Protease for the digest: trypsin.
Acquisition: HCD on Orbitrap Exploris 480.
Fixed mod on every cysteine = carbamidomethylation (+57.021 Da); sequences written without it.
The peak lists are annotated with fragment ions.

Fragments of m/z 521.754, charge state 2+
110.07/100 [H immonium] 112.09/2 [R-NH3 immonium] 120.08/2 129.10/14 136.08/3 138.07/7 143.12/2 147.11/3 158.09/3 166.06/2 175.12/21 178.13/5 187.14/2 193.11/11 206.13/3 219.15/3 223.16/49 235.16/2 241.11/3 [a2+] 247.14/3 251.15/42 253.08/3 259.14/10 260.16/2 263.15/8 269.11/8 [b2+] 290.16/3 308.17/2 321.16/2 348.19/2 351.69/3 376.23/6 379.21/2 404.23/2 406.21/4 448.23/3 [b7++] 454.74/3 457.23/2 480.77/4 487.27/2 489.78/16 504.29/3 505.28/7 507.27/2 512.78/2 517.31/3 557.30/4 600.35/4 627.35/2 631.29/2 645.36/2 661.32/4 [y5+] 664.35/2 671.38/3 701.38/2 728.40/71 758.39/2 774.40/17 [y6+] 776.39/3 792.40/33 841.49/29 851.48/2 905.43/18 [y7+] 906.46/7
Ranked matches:
1. HMIIREDE, 95%
Modified residues: none | Monoisotopic mass: 1041.4913 Da | Matched intensity: 26% | Precursor neutral mass: 1041.493 Da